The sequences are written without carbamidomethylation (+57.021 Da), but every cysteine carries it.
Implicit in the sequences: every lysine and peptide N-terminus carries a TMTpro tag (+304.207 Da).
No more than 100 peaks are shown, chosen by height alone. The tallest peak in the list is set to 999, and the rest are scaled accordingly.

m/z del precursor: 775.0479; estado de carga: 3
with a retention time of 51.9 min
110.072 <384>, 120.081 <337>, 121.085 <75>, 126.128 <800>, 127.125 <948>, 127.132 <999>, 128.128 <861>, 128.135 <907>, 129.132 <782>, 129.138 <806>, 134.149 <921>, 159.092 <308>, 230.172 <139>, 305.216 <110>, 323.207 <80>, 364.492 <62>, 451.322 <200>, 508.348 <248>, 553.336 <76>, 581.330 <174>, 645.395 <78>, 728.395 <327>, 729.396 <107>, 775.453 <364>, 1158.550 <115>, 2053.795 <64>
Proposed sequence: FEFWEDFEEDHGK [99%]
Modified residues: only the fixed ones | Backbone bonds with an ion: 6 of 12 | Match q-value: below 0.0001 | Source protein: Chromodomain-helicase-DNA-binding protein 2 (Chd2, E9PZM4) | Precursor neutral mass: 2322.122 Da | Stretches of unproven order: F1-E2, W4-D6, F7-D10
Explained peaks: imm. H = 110.072; imm. F = 120.081; imm. F 13C = 121.085; reporter ion = 126.128; reporter ion = 127.125; reporter ion = 127.132; reporter ion = 128.128; reporter ion = 128.135; reporter ion = 129.132; reporter ion = 129.138; reporter ion = 134.149; imm. W = 159.092; whole tag = 305.216; y3++ = 323.207; y1 = 451.322; y2 = 508.348; a2 = 553.336; b2 = 581.330; y3 = 645.395; b3 = 728.395; b3 13C = 729.396; b6 = 1158.550

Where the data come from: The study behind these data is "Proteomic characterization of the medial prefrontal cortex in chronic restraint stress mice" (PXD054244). The specimen is from Mus musculus. The proteins were cleaved with trypsin. Measured on Orbitrap Fusion Lumos.